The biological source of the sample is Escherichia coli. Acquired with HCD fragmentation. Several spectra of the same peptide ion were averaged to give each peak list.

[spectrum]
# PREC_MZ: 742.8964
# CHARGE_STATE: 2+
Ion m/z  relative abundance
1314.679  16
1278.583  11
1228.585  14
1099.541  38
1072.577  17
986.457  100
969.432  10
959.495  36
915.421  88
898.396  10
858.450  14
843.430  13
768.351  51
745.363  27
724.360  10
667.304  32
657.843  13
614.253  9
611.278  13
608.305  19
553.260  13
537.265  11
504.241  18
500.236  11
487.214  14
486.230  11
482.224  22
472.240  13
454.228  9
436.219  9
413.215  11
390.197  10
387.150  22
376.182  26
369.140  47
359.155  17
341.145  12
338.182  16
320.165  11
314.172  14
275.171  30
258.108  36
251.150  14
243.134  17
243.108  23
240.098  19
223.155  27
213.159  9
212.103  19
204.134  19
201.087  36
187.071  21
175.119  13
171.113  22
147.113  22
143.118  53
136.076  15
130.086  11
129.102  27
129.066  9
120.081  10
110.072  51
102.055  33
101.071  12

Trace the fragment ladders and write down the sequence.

Given a precursor m/z of 742.8964 and a charge of 2+, the neutral mass equals 1483.778 Da.

From a start of water plus a proton (19.018), the y ions read from the C-terminal end:
y1 147.113: +128.095 = K
y2 204.134: +57.021 = G
y3 275.171: +71.037 = A
y4 390.197: +115.026 = D
y5 537.265: +147.068 = F
y6 608.305: +71.040 = A
y7 745.363: +137.058 = H
y8 858.450: +113.087 = L/I
y9 959.495: +101.045 = T
y10 1072.577: +113.082 = L/I
y ion 1314.679: +242.102 = possibly N + Q (order not shown)
Intact peptide (MH+) less the final y ion: 170.11 = possibly A + V, or G + L/I (order not shown)

b ladder (N-terminus first), start = proton (1.007):
b2 171.113: +170.106 = possibly A + V, or G + L/I (order not shown)
b ion 413.215: +242.102 = possibly N + Q (order not shown)

From these steps alone: (170.106 Da)(242.102 Da)LTLHAFDAGK. Each L may be isoleucine.

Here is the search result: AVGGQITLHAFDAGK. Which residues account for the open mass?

AV accounts for the 170.106 gap (calc. 170.106).
GGQ accounts for the 242.102 gap (calc. 242.102).
Peptide mass: 1483.778 Da (calculated).

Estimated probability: 0.99
What each peak is: {"y1": 147.113, "y2": 204.134, "y3": 275.171, "y4": 390.197, "y5": 537.265, "y6": 608.305, "y7": 745.363, "y8": 858.450, "y9": 959.495, "y10": 1072.577, "y13": 1314.679, "y13^2": 657.843, "b2": 171.113, "b5": 413.215, "y1-H2O": 129.102, "y1-NH3": 130.086, "a2": 143.118, "int(GGQ)": 243.108, "Q immonium": 101.071, "H immonium": 110.072, "F immonium": 120.081}